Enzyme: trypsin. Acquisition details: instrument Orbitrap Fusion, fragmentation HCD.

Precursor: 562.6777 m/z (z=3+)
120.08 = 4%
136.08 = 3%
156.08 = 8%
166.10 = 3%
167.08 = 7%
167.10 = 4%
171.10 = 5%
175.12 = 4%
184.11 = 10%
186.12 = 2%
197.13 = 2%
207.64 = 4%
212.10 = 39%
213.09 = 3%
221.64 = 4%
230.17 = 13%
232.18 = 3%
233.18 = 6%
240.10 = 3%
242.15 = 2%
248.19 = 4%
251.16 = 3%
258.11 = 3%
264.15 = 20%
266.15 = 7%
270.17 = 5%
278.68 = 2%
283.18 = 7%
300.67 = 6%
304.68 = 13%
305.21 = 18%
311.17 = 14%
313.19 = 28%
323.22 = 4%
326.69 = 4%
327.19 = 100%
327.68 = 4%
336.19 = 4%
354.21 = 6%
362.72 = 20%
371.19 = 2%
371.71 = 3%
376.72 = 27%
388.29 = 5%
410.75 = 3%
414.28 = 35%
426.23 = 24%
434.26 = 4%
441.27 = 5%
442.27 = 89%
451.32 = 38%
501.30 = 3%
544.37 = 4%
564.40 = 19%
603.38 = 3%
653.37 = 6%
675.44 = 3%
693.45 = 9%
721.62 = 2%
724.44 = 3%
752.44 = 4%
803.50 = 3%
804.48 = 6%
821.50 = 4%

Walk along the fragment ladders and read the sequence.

Given a precursor m/z of 562.6777 and a charge of 3+, the neutral mass equals 1685.011 Da.

y ladder (C-terminus first), start = water + proton (19.018):
y1 451.32: +432.30 = K(+304.21)
y2 564.40: +113.08 = L/I
y3 693.45: +129.05 = E
y4 821.50: +128.05 = Q
MH+ minus the last y ion: 864.52 = a gap (residues unknown)

b ladder, starting at 1.007 for a proton, read from the N-terminus:
b1 442.27: +441.26 = H with the terminal +304.21
b3 653.37: +211.10 = a gap that may be N + P (this step gives no order)
b4 752.44: +99.07 = V

Given the precursor mass, the b ion at 752.44 and the y ion at 821.50 break bonds that are 113.09 apart: L/I

The steps fix (tmtpro)-H(211.10 Da)VLQELK(tmtpro), where a mass stands for residues that they leave open. Mass does not tell L from I, so L stands for either.

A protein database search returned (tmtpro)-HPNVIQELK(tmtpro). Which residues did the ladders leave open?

PN accounts for the 211.10 gap (calc. 211.096).
Calculated mass 1685.012 Da; observed 1685.011 Da.

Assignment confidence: firm
Marked peaks: 451.32 = y1; 564.40 = y2; 693.45 = y3; 821.50 = y4; 442.27 = b1; 221.64 = b1++; 270.17 = b2++; 653.37 = b3; 327.19 = b3++; 752.44 = b4; 376.72 = b4++; 675.44 = y3-H2O; 803.50 = y4-H2O; 804.48 = y4-NH3; 414.28 = a1; 724.44 = a4; 184.11 = PN-CO internal; 212.10 = PN internal; 240.10 = QE-H2O internal; 242.15 = IQ internal; 258.11 = QE internal; 311.17 = PNV internal; 371.19 = IQE internal; 305.21 = tag ion